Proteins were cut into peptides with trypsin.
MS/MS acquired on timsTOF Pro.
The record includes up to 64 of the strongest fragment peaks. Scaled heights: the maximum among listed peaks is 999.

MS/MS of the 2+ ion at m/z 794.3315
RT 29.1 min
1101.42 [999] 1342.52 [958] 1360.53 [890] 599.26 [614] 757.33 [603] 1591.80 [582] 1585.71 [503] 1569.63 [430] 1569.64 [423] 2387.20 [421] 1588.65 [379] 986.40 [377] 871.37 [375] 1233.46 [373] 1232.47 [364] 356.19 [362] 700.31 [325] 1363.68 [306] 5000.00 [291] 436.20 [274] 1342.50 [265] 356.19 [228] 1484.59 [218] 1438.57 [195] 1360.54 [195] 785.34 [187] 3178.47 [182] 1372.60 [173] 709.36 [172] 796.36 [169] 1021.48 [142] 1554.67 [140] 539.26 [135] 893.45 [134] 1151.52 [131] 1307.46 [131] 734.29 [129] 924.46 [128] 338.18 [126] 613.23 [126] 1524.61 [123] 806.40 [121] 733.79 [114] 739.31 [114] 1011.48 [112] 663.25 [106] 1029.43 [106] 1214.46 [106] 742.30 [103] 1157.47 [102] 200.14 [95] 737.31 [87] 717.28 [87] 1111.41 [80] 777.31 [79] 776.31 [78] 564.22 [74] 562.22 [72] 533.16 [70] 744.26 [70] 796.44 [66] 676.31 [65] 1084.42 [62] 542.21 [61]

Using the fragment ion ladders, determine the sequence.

The precursor ion (m/z 794.3315, charge 2+) has a neutral mass of 1586.648 Da.

Start at 19.018 (water plus a proton) and follow the y series from the C-terminus:
y ion 436.20: +417.18 = a gap of unknown composition
y ion 599.26: +163.06 = Y
y ion 700.31: +101.05 = T
y ion 757.33: +57.02 = G
y ion 871.37: +114.04 = N
y ion 986.40: +115.03 = D
y ion 1101.42: +115.02 = D
y ion 1232.47: +131.05 = M
y ion 1360.53: +128.06 = Q
End of the y ladder to MH+: 227.13 = a gap that could be A + R, or L/I + N, or Q + V

Stepping through the b ions from the N-terminus, beginning from a proton (1.007):
b ion 356.19: +355.18 = a gap of unknown composition
b ion 717.28: +361.09 = a gap of unknown composition

What the steps support is {227.13}QMDDNGTY{417.18}; they leave the rest open.

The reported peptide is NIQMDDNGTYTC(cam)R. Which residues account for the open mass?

227.13: NI, 227.127 by calculation
417.18: TC(cam)R, 417.179 by calculation
Peptide mass: 1586.645 Da (calculated).

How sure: 99%
What each peak is: a2+ (200.14); b3-H2O+ (338.18); b3+ (356.19); y3+ (436.20); y9-H2O++ (542.21); y4+ (599.26); y5+ (700.31); b6+ (717.28); y12++ (737.31); y6+ (757.33); y7+ (871.37); y8+ (986.40); y9+ (1101.42); y10-H2O+ (1214.46); y10+ (1232.47); y10+ 13C (1233.46); y11-H2O+ (1342.52); y11+ (1360.53)